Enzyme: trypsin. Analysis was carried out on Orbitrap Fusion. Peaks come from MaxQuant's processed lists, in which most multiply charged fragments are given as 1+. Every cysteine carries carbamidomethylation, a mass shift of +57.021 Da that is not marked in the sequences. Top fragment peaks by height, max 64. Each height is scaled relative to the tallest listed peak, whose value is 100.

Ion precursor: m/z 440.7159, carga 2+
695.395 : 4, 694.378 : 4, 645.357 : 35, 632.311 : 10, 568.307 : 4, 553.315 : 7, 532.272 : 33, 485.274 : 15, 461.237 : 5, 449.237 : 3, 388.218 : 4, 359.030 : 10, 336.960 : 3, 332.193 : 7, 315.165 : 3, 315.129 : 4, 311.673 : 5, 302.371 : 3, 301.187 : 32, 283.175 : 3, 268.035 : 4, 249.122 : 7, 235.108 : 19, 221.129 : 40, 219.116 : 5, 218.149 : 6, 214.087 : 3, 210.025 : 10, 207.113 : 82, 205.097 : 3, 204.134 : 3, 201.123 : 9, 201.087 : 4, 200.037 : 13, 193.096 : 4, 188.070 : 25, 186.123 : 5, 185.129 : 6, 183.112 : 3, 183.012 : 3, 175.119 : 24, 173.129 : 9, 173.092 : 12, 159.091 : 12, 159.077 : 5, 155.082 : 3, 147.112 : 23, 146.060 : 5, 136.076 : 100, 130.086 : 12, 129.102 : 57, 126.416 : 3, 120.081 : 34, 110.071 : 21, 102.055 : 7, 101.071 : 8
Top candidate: TFM[Oxidation]PSPGK (99%)
Modifications: oxidation on M3 | Chemical formula: C39H61N9O12S | Cleavages seen: 6 of 7 | Measured neutral mass: 879.417 Da | Stretches of unproven order: T1-F2
Peak labels: 120.081 imm F; 129.102 y1-H2O; 130.086 y1-NH3; 147.112 y1; 186.123 y2-H2O; 204.134 y2; 221.129 a2; 249.122 b2; 283.175 y3-H2O; 301.187 y3; 388.218 y4; 485.274 y5; 568.307 y6-CH4SO; 632.311 y6